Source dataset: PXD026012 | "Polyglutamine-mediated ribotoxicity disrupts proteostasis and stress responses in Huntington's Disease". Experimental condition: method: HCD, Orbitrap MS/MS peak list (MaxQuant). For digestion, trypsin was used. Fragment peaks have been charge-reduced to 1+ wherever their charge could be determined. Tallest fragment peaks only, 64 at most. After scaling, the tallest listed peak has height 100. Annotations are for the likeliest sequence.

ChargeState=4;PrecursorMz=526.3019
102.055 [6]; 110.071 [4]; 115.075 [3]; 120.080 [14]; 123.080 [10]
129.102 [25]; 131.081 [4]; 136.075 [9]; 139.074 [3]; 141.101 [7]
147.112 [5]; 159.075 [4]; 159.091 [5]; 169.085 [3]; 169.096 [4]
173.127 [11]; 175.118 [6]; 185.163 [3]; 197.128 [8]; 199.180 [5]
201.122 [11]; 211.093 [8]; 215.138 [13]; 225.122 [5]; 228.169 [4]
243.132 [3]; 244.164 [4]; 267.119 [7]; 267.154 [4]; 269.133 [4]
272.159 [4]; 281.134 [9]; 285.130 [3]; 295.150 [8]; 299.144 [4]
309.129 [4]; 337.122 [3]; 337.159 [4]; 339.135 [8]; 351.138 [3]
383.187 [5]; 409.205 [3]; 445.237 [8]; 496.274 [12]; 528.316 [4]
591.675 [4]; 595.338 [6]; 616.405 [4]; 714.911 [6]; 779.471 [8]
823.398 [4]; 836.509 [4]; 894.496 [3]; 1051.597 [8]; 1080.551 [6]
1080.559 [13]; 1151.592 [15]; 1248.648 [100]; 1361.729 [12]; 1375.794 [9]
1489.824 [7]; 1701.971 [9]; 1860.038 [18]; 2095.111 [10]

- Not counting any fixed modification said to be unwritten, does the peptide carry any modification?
  None.

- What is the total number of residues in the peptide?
  19 residues in total.

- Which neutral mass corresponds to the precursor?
  That works out to 2101.178 Da: (m/z − 1.00728) × 4.

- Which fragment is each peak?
  1248.648 -> y11, 1860.038 -> y17, 1151.592 -> y10, 215.138 -> a2, 1080.559 -> y9, 496.274 -> b5-H2O, 1361.729 -> y12, 173.127 -> LS-CO internal, 201.122 -> LS internal, 1701.971 -> y15, 136.075 -> immonium Y, 779.471 -> y6, 1489.824 -> y13, 141.101 -> PA-CO internal, 102.055 -> a1, 595.338 -> b6-H2O, 175.118 -> y1, 225.122 -> b2-H2O, 383.187 -> b4-H2O, 169.096 -> PA internal, 836.509 -> b8-H2O, 159.075 -> SA internal, 131.081 -> SA-CO internal, 272.159 -> LSA internal, 591.675 -> y16 3+, 616.405 -> y5, 228.169 -> VK internal, 243.132 -> b2, 894.496 -> y7

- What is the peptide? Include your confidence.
  ELSALVKIPAGEDYSLKLR [99%]

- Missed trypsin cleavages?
  Yes, 2; the enzyme did not cut after K7 and K17.